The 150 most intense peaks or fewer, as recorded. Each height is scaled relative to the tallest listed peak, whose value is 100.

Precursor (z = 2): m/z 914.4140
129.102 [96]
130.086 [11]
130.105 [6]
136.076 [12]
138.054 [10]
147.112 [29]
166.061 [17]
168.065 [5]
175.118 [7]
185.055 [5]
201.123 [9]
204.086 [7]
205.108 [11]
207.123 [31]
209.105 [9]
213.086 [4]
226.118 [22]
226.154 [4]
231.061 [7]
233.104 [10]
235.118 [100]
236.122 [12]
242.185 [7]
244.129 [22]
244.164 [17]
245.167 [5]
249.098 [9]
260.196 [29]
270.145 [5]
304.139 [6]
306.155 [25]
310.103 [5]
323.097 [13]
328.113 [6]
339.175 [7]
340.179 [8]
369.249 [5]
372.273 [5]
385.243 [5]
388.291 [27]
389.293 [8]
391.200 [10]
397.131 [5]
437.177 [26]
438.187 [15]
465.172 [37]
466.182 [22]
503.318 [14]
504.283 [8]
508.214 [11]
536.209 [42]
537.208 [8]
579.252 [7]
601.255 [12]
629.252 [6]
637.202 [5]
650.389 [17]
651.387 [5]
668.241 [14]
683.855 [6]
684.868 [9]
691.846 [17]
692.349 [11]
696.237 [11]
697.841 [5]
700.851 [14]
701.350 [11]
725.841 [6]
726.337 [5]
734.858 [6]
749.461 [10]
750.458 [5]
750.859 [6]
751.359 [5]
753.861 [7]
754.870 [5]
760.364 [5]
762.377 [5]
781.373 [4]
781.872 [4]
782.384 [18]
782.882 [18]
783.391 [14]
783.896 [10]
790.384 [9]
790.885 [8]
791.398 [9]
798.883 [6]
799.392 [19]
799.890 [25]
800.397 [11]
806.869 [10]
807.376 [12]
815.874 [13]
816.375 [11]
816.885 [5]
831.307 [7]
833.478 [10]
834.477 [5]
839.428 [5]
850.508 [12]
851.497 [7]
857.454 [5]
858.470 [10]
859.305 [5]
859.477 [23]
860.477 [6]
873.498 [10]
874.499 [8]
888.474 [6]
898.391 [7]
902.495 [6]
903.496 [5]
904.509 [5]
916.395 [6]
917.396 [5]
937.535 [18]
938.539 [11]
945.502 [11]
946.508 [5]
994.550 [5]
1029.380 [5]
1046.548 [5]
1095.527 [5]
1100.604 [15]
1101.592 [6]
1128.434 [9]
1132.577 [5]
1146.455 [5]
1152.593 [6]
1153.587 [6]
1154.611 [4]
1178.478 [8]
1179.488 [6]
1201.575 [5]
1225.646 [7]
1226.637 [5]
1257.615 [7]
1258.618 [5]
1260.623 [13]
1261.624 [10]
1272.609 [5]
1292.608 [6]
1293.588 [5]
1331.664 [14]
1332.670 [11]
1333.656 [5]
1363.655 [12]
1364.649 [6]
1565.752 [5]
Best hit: DDQ(deam)HAC(cam)YSTVFDKLK (very likely)
Mods: deamidation on Q3 and carbamidomethylation on C6; Monoisotopic mass: 1826.8145 Da; Precursor mass error: -0.6 ppm; Intensity explained: 30%; Bond coverage: 13 of 14
Peaks accounted for: 129.102 is y1-H2O; 130.086 is y1-NH3; 130.105 is y1-H2O isotope; 136.076 is imm Y; 147.112 is y1; 231.061 is b2; 242.185 is y2-H2O; 260.196 is y2; 388.291 is y3; 389.293 is y3 isotope; 391.200 is int. FDK; 503.318 is y4; 504.283 is int. FDKL; 650.389 is y5; 651.387 is y5 isotope; 734.858 is y12^2; 749.461 is y6; 750.458 is y6 isotope; 790.384 is y13-H2O^2; 790.885 is y13-H2O^2 isotope; 799.392 is y13^2; 799.890 is y13^2 isotope; 800.397 is y13^2 2nd isotope; 833.478 is y7-NH3; 834.477 is y7-NH3 isotope; 850.508 is y7; 937.535 is y8; 938.539 is y8 isotope; 1100.604 is y9; 1260.623 is y10; 1261.624 is y10 isotope; 1331.664 is y11; 1332.670 is y11 isotope

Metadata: Enzymatic digestion was performed using trypsin.